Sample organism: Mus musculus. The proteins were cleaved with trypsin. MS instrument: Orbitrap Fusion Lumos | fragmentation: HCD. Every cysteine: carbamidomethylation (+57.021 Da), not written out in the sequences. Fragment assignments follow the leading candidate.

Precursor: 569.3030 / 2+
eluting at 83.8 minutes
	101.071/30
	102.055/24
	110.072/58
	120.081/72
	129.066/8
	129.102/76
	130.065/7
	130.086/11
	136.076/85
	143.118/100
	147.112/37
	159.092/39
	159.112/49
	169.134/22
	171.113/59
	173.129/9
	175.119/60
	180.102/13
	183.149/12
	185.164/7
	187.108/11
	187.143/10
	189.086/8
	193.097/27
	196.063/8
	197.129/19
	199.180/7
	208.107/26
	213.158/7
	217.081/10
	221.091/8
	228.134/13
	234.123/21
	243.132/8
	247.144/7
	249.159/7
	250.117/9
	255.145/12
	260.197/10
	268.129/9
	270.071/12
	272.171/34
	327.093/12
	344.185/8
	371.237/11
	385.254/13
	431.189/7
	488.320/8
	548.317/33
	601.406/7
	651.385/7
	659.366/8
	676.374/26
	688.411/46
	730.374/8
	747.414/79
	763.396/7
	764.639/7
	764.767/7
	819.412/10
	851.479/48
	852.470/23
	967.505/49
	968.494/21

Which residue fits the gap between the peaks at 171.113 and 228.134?
The interval measures 57.021 and matches glycine (G), residue mass 57.021.

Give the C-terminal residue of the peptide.
Arginine, i.e. R.

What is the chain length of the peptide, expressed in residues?
Residue count: 10.

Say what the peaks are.
y1 (175.119) | y2 (272.171) | y3 (385.254) | y4 (548.317) | y5 (676.374) | y6 (747.414) | y8 (967.505) | b2 (171.113) | b3 (228.134) | y2-NH3 (255.145) | a2 (143.118) | Imm-Q (101.071) | Imm-Y (136.076)

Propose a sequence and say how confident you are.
{"GLGYAQYLPR": 0.99}

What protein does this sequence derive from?
Mitochondrial inner membrane m-AAA protease component AFG3L1 (Afg3l1, Q920A7), residues 594 to 603.